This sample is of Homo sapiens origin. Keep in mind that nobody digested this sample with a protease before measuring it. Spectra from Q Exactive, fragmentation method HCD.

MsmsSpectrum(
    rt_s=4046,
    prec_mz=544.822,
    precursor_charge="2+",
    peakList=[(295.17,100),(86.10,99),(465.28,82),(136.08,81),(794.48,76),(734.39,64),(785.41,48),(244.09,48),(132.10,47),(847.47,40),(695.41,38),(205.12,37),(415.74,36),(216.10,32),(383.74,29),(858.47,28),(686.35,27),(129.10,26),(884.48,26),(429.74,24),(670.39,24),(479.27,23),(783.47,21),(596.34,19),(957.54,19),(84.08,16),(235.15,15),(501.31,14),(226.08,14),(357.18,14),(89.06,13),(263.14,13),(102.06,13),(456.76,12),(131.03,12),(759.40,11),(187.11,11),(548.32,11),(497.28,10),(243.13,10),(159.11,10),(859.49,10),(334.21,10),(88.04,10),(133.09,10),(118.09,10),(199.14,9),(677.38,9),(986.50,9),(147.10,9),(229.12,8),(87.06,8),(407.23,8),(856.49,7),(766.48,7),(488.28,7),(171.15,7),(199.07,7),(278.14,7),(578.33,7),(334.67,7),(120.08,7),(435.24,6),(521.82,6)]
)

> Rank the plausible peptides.
(-17.03)-QEKKVVVYL
Probability correct: 99%
Other candidates: none in contention

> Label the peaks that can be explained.
y2	295.17
imm(L/I)	86.10
imm(Y)	136.08
b7	794.48
y1	132.10
b6	695.41
b8++	479.27
b5	596.34
b8	957.54
imm(K-NH3)	84.08
imm(E)	102.06
b4	497.28
a7	766.48
b5-H2O	578.33
Likely also present: NEIGELIRM(+15.99), charge 2, m/z 545.78; its peaks: b2 244.09, b3 357.18, y3 435.24, y4 548.32, y6 734.39, y7 847.47